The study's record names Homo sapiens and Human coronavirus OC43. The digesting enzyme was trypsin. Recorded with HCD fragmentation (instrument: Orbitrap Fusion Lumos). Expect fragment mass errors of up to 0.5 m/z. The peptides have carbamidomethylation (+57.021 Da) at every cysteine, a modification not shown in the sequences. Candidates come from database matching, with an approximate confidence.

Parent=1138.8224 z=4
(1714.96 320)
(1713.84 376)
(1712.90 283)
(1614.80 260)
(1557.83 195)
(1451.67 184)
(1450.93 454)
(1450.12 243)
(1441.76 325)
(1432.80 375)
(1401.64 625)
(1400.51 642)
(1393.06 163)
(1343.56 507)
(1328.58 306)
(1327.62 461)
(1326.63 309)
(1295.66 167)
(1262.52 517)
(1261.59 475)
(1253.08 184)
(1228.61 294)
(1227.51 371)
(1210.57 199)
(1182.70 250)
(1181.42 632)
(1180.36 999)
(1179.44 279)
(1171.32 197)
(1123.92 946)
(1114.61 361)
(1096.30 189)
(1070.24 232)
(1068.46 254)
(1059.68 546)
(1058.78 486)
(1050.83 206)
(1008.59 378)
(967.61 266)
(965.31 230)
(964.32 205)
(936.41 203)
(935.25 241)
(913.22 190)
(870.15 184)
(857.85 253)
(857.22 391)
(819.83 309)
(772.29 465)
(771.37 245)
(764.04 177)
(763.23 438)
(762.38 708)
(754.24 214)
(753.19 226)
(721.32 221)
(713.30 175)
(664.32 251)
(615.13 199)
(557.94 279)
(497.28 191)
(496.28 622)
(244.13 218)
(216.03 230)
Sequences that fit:
1) ENLNSDRGPMLVNTLVDYYLETSSQPALHILTTLQEPHDK	0.99
Elemental formula: C199H315N53O67S; Monoisotopic mass: 4551.2592 Da; Intensity explained: 35%; Cleavages seen: 17 of 39; Species: Homo sapiens; Order taken from the database: E1-N2, L3-M10, L20-E21, T22-Q25, P26-L31, T33-L34, Q35-E36, P37-K40
Peak annotations: 1400.51 -> y24²⁺, 496.28 -> y4, 1058.78 -> y19²⁺, 1261.59 -> y22²⁺, 857.22 -> y15²⁺, 1227.51 -> b11, 1114.61 -> b10, 1326.63 -> b12, 1228.61 -> b11 isotope, 1712.90 -> y15, 557.94 -> b10²⁺, 1179.44 -> y21²⁺, 967.61 -> y8, 1068.46 -> y9, 664.32 -> b12²⁺, 771.37 -> b14²⁺, 1450.12 -> y25²⁺, 935.25 -> b17²⁺, 216.03 -> a2, 965.31 -> b9-H2O, 753.19 -> y6, 721.32 -> b13²⁺, 244.13 -> b2, 497.28 -> y4 isotope